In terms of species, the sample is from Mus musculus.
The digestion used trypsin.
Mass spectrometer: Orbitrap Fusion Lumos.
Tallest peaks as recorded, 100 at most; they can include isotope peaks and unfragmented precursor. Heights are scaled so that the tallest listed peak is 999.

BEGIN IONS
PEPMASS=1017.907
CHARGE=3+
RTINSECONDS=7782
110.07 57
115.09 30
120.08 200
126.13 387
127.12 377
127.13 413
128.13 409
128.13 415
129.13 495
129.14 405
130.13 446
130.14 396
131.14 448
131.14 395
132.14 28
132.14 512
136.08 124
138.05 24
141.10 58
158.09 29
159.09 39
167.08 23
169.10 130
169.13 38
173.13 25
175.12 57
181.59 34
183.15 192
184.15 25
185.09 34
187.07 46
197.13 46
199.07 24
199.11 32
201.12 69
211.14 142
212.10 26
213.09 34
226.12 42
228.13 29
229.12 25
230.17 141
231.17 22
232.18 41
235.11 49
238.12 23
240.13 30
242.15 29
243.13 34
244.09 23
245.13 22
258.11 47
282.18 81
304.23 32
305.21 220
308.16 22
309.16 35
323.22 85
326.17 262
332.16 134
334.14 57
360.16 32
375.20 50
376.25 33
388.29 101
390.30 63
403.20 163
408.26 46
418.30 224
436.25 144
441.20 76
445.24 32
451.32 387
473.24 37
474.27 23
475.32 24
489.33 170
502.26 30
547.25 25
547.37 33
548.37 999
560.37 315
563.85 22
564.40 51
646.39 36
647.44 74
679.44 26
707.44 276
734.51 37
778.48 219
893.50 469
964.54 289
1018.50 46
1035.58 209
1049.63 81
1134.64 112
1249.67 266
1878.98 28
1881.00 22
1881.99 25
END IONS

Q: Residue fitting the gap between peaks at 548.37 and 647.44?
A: The spacing comes out at 99.07. That corresponds to valine (V), residue mass 99.07.

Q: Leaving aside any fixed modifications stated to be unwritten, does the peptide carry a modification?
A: Yes. Modification(s): a TMTpro tag on the N-terminus and a TMTpro tag on K24.

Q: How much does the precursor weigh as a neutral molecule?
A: The value is 3050.699 Da, the product of (m/z − 1.00728) and 3.

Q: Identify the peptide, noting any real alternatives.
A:
1. (tmtpro)-IAAFADAAVDPIDFPLAPAYAVPK(tmtpro) - confident

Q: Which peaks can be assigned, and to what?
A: {"120.08": "F immonium", "126.13": "tag reporter", "127.12": "tag reporter", "127.13": "tag reporter", "128.13": "tag reporter", "128.13": "tag reporter", "129.13": "tag reporter", "129.14": "tag reporter", "130.13": "tag reporter", "130.14": "tag reporter", "131.14": "tag reporter", "131.14": "tag reporter", "132.14": "tag reporter", "132.14": "tag reporter", "136.08": "Y immonium", "141.10": "int. AP-CO", "169.10": "int. AP", "169.13": "int. VP-CO", "183.15": "int. PI-CO", "184.15": "int. PI-CO isotope", "185.09": "int. DP-CO", "187.07": "int. AD", "197.13": "int. VP", "201.12": "int. ID-CO", "211.14": "int. PI", "213.09": "int. DP", "229.12": "int. ID", "235.11": "int. AY", "240.13": "int. APA", "242.15": "int. AAV", "245.13": "int. FP", "258.11": "int. ADA", "282.18": "int. PLA", "305.21": "cleaved tag", "326.17": "int. DPI", "332.16": "int. PAY", "334.14": "int. FAD", "360.16": "int. DFP", "390.30": "a1", "403.20": "int. APAY", "418.30": "b1", "441.20": "int. DPID", "451.32": "y1", "473.24": "int. PIDF", "489.33": "b2", "502.26": "int. PAYAV", "548.37": "y2", "560.37": "b3", "647.44": "y3", "679.44": "a4", "707.44": "b4", "778.48": "b5", "893.50": "b6", "964.54": "b7", "1035.58": "b8", "1049.63": "y7", "1134.64": "b9", "1249.67": "b10"}

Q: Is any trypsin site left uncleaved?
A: No missed sites.

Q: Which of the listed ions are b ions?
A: b1, b2, b3, b4, b5, b6, b7, b8, b9 and b10.

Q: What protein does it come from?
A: Acetyl-CoA acetyltransferase, mitochondrial (Acat1, Q8QZT1), residues 309 to 332.